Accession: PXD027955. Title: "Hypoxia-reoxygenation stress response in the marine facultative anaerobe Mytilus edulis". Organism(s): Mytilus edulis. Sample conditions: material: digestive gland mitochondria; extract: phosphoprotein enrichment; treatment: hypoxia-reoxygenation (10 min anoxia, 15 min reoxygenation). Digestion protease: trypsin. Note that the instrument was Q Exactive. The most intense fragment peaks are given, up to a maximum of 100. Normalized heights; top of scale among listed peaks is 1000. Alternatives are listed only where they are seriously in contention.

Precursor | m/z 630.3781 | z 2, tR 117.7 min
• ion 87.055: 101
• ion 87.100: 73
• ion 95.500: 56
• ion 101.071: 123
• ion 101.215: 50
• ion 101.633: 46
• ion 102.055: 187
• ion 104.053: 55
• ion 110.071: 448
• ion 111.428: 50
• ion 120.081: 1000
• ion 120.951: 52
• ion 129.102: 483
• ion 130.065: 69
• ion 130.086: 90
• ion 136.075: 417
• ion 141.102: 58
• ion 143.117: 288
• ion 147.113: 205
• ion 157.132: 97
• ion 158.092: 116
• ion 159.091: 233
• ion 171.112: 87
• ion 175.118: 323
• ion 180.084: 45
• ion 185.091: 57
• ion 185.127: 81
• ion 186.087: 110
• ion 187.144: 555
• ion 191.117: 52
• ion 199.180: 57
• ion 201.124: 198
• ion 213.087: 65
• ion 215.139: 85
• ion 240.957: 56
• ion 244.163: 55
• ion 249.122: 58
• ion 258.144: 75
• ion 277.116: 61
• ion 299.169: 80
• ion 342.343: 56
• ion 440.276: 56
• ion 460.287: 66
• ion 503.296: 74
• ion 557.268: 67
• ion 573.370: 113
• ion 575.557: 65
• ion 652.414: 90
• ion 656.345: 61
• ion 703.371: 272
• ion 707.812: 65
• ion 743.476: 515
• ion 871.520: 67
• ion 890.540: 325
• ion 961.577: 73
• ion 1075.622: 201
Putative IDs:
#1 LANAFGLLTLAR (99%)
Modifications: none; Formula: C58H98N16O15; Mass error: +1.5 ppm; Share of listed intensity explained: 37%; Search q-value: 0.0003; Protein: Major facilitator superfamily (MFS) profile domain-containing protein (MEDL_10388, A0A8S3QJC6); Location: 580-591; Protein's organism: Mytilus edulis; Observed mass: 1258.742 Da; Order taken from the database: L1-A2, G6-L7, T9-A11
Peaks accounted for: 175.118 -> y(1); 460.287 -> y(4); 573.370 -> y(5); 743.476 -> y(7); 890.540 -> y(8); 961.577 -> y(9); 1075.622 -> y(10); 185.127 -> b(2); 299.169 -> b(3); 158.092 -> y(1)-NH3; 557.268 -> b(6)-NH3; 157.132 -> a(2); 87.055 -> Imm-N; 120.081 -> Imm-F